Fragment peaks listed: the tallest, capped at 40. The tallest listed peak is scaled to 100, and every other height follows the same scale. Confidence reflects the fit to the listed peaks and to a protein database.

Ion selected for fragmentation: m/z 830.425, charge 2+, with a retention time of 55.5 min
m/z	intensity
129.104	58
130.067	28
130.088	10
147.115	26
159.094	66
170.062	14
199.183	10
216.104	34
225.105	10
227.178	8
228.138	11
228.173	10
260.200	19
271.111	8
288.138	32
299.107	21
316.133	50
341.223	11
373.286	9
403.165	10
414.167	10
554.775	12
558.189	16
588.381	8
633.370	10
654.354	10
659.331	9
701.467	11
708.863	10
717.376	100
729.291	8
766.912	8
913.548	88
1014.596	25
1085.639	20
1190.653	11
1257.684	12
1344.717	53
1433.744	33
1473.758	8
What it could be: {"WESGDATPDLTNLIK": "confident"}
PTMs: none; Calculated monoisotopic mass: 1658.8152 Da; Bonds covered: 11 of 14; Neutral mass: 1658.835 Da
Fragment ions:
913.548	y(8)
159.094	imm. W
129.104	y(1)-H2O
1344.717	y(13)
316.133	b(2)
288.138	a(2)
147.115	y(1)
1014.596	y(9)
1085.639	y(10)
260.200	y(2)
1257.684	y(12)
341.223	int. NLI
701.467	y(6)
228.138	int. NL
403.165	b(3)
130.088	y(1)-NH3
654.354	int. PDLTNL
199.183	int. LI-CO
373.286	y(3)
227.178	int. LI
588.381	y(5)
729.291	b(7)-H2O
1473.758	y(14)

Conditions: Sample details: material: bacterial cells; medium: meat simulation medium; time: exponential growth phase. Proteolysis was carried out with trypsin. Acquired on Q Exactive HF-X with HCD.